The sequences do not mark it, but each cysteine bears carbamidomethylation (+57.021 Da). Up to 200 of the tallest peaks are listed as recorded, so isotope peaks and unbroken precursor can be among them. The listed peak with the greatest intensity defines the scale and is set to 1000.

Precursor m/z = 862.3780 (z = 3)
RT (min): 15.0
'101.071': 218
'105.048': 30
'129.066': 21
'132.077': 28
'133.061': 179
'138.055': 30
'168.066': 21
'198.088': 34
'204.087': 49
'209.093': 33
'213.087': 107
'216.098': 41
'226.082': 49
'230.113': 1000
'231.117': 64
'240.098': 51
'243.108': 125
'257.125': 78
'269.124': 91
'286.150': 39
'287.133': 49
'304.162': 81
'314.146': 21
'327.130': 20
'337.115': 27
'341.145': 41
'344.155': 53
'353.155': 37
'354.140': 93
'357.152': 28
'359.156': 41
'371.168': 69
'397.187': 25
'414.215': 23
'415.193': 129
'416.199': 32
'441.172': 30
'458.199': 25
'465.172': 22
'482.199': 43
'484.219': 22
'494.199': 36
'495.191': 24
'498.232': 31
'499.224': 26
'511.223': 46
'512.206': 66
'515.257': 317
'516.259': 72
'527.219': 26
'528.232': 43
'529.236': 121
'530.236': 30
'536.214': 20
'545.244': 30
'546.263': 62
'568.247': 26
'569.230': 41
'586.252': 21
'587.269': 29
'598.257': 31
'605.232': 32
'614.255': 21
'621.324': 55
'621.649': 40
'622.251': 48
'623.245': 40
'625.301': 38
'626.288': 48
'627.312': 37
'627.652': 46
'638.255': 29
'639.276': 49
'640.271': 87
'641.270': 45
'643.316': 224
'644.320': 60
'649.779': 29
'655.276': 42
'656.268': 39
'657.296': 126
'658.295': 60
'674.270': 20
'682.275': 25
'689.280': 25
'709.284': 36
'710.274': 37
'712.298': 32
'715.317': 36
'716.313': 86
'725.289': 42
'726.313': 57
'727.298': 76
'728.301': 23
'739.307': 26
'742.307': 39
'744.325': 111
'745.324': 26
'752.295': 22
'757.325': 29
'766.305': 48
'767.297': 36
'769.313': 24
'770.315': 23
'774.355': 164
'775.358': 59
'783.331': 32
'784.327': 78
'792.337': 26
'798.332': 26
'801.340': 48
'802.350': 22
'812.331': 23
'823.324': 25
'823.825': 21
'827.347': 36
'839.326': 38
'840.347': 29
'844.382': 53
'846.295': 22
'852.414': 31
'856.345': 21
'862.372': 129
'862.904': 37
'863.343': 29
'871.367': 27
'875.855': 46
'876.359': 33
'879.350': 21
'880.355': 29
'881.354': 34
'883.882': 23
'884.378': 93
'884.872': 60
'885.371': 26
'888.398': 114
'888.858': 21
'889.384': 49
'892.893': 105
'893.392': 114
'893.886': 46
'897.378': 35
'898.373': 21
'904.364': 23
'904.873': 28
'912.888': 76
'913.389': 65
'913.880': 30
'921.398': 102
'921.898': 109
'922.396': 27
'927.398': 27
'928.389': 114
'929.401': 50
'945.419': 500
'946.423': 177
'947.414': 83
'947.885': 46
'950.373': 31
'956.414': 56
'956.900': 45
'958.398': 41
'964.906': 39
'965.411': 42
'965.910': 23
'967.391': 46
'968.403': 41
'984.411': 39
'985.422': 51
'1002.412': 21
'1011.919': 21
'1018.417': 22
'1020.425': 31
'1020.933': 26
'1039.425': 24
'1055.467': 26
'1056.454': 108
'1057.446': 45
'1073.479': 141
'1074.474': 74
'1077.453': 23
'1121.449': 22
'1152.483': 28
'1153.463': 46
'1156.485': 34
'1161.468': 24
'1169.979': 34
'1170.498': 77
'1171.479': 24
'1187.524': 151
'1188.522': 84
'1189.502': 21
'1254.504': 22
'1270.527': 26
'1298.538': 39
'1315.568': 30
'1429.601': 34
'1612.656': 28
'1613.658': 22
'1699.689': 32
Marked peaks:
- y2, 230.113
- y8, 945.419
- y4, 515.257
- y5, 643.316
- immonium Q, 101.071
- y1, 133.061
- y8 iso1, 946.423
- y6, 774.355
- y10, 1187.524
- y9, 1073.479
- b4, 415.193
- parent+++, 862.372
- b6, 657.296
- int. QN, 243.108
- b5, 529.236
- y7, 888.398
- y8-NH3, 928.389
- y16++ iso1, 893.392
- b7, 744.325
- y17++ iso1, 921.898
- y9-NH3, 1056.454
- y2-NH3, 213.087
- y16++, 892.893
- y17++, 921.398
- y16-NH3++, 884.378
- b3-H2O, 269.124
- b6-NH3, 640.271
- y10 iso1, 1188.522
- b8-NH3, 784.327
- int. QQ, 257.125
- y10-NH3, 1170.498
- b7-NH3, 727.298
- y17-NH3++, 912.888
- y9 iso1, 1074.474
- y4 iso1, 516.259
- int. QQN, 371.168
- b5-NH3, 512.206
- y17-NH3++ iso1, 913.389
- y2 iso1, 231.117
- y16-NH3++ iso1, 884.872
- b6 iso1, 658.295
- y5 iso1, 644.320
- y6 iso1, 775.358
- b7-H2O, 726.313
- y18-NH3++, 956.414
- int. SQQ, 344.155
- b10, 985.422
- y8-NH3 iso1, 929.401
- b3, 287.133
- b6-H2O, 639.276
- b8, 801.340
- y5-NH3, 626.288
- b5-H2O, 511.223
- y16++ iso2, 893.886
- b6-NH3 iso1, 641.270
- y9-H2O++, 528.232
- y18++ iso1, 965.411
- y3-H2O, 341.145
- y3, 359.156
- int. SQ, 216.098
- y18++, 964.906
- y11-NH3, 1298.538
- int. RE, 286.150
- y5-H2O, 625.301
- y12++, 715.317
- b22-NH3++, 1169.979
- b12, 1156.485
- int. SQ-H2O, 198.088
- b4 iso1, 416.199
- b8-H2O, 783.331
- y4-NH3, 498.232
- int. PSGNNQ, 598.257
- y19-NH3++, 1020.425
- b5 iso1, 530.236
- y11, 1315.568
- y11-NH3++, 649.779
- y6-NH3, 757.325
- int. NNQ, 357.152
- y8-H2O, 927.398
- y7-NH3, 871.367
- y17++ iso2, 922.396
- b7 iso1, 745.324
- y9-H2O, 1055.467
- y19-NH3++ iso1, 1020.933
- y16-NH3++ iso2, 885.371
- int. QQNQ, 499.224
- b13, 1270.527
- y14-NH3++, 792.337
- b4-H2O, 397.187
- int. SQQN, 458.199
- y18++ iso2, 965.910
- y20-NH3++, 1077.453
- y16-H2O++, 883.882
- b7-NH3 iso1, 728.301
- b8 iso1, 802.350
Shortlist: {"ASQQNQSGPSGNNQNQGNMQREPN": "confident"}
Elemental formula: C98H157N39O42S | Precursor error: +2.0 ppm | Explained intensity: 69% | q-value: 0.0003 | Protein match: TAR DNA-binding protein 43 (TARDBP, Q13148) | Protein positions: 341-364 | Neutral mass: 2584.112 Da | Order not fixed by the main ion series: A1-Q3, P9-S10, G11-N12

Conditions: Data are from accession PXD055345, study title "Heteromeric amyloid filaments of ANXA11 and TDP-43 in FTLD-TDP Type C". Sample origin: Homo sapiens. Sample conditions: material: prefrontal cortex, sarkosyl-insoluble filament extract; clinical group: FTLD-TDP type C; extract: sarkosyl-insoluble, chymotrypsin digest; fraction: 1. Peptides were generated by digestion with chymotrypsin. Fragmentation by HCD; spectra measured on Q Exactive Plus.